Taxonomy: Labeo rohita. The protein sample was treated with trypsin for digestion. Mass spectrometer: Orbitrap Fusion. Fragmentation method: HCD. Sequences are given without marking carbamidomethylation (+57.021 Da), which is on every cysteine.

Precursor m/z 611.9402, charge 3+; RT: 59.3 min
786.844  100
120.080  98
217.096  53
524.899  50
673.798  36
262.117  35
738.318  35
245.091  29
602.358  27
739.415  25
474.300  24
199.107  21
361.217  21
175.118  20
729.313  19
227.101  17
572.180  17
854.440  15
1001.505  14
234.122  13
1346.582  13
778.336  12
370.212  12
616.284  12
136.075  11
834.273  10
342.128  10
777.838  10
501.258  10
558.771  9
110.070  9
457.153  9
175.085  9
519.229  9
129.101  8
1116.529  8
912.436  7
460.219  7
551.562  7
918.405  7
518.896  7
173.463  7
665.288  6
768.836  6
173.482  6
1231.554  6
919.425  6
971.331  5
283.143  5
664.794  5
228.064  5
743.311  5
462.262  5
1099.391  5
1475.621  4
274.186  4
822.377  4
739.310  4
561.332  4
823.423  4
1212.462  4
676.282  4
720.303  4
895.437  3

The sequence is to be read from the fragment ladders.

For precursor m/z 611.9402 and charge 3+: neutral mass 1832.799 Da.

The y series is read from the C-terminus and starts from water plus a proton (19.018):
y1 175.118: +156.100 = R
y2 274.186: +99.068 = V
y3 361.217: +87.031 = S
y4 474.300: +113.083 = L/I
y5 602.358: +128.058 = Q
y6 739.415: +137.057 = H
y7 854.440: +115.025 = D
y8 1001.505: +147.065 = F
y9 1116.529: +115.024 = D
y10 1231.554: +115.025 = D
y11 1346.582: +115.028 = D
y12 1475.621: +129.039 = E
From the final y ion to the full peptide (MH+): 358.19 = a gap, not read here

What the steps support is <gap 358.19>EDDDFDHQLSVR; they leave the rest open. L stands for leucine or isoleucine, which have the same mass.

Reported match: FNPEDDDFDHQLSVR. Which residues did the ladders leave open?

358.19: FNP, 358.164 by calculation
Its calculated mass is 1832.797 Da, and the precursor gives 1832.799.

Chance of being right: 0.99
Marked peaks:
ion	m/z
immonium H	110.070
immonium F	120.080
y(1)	175.118
int PE-28	199.107
int PE	227.101
a(2)	234.122
b(2)-17	245.091
b(2)	262.117
y(2)	274.186
int PED	342.128
y(3)	361.217
y(6)^2	370.212
int PEDD	457.153
y(4)	474.300
y(8)^2	501.258
y(13)^3	524.899
y(9)^2	558.771
int PEDDD	572.180
y(5)	602.358
y(10)^2	616.284
y(11)-18^2	664.794
y(11)-17^2	665.288
y(11)^2	673.798
y(12)-18^2	729.313
y(12)^2	738.318
y(6)	739.415
y(13)-18^2	777.838
y(13)-17^2	778.336
y(13)^2	786.844
y(7)	854.440
y(8)	1001.505
y(9)	1116.529
y(10)	1231.554
y(11)	1346.582
y(12)	1475.621